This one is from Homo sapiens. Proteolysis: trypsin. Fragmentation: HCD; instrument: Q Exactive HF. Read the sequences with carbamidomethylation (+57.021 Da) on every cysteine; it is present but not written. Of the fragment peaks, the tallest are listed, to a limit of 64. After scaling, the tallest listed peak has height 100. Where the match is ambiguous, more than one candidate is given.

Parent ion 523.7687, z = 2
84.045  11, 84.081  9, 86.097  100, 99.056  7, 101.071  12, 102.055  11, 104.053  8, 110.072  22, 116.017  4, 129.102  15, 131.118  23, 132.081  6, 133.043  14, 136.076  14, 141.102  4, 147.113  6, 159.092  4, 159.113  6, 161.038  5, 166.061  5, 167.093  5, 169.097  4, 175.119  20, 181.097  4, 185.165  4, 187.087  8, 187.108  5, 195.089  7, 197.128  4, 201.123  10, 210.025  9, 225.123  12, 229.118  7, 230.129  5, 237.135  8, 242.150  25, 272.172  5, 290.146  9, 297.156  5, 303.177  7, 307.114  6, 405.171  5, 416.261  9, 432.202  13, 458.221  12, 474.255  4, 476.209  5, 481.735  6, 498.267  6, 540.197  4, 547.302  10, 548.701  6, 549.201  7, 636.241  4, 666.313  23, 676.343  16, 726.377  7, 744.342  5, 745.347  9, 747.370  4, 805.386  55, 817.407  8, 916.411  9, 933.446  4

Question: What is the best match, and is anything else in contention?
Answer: LQEEMLQR 99%

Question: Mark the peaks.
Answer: {"y1+": 175.12, "y2+": 303.18, "y3+": 416.26, "y4+": 547.30, "y5+": 676.34, "y6+": 805.39, "y7+": 933.45, "b2+": 242.15, "y7-NH3+": 916.41, "y7-H2O++": 458.22, "b2-NH3+": 225.12, "Imm-E-H2O": 84.05, "Imm-L/I": 86.10, "Imm-Q": 101.07, "Imm-E": 102.06, "Imm-M": 104.05}